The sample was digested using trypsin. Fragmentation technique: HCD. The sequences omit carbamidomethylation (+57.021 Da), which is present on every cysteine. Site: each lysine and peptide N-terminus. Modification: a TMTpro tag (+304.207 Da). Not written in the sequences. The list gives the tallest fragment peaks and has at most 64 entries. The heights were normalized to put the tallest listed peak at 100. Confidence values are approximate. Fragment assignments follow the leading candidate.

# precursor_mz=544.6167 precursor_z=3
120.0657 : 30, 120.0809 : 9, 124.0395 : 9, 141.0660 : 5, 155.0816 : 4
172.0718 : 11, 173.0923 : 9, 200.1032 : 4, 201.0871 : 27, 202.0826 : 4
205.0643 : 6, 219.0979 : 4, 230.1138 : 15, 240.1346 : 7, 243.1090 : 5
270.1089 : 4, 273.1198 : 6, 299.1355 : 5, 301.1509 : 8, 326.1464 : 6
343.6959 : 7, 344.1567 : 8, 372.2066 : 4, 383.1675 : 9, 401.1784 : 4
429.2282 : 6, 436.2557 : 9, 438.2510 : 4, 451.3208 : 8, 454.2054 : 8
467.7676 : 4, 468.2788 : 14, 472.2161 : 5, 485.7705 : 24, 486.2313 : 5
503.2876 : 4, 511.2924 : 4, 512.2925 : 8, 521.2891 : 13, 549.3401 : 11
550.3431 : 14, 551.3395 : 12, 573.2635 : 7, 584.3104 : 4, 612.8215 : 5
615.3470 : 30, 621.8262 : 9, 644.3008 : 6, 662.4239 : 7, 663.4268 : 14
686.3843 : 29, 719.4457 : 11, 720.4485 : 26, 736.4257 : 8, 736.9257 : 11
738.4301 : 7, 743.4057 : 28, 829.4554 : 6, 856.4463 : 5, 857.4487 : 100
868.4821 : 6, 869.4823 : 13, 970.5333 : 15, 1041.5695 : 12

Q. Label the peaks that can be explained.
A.
120.0657 → y1+ +T
468.2788 → b1+ +Y
615.3470 → b2+ +F
686.3843 → b3+ +A
743.4057 → b4+ +G
857.4487 → b5+ +N
970.5333 → b6+ +L
1041.5695 → b7+ +A
173.0923 → y2-H2O+
230.1138 → y3-H2O+
301.1509 → y4-H2O+
486.2313 → y7-H2O+
573.2635 → y8-H2O+
644.3008 → y9-H2O+
829.4554 → a5+
172.0718 → int(GN)
200.1032 → int(GAA)
202.0826 → int(SGG)
243.1090 → int(AGN)
273.1198 → int(ASGG)
120.0809 → immonium F

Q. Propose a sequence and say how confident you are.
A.
- YFAGNLASGGAAGAT	almost certain, 99%

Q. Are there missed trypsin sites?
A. Missed cleavages: none.

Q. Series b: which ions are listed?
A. b1, b2, b3, b4, b5, b6 and b7.

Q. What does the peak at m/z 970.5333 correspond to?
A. The ion b6+ accounts for m/z 970.5333: the first 6 residues (YFAGNL), charge 1+.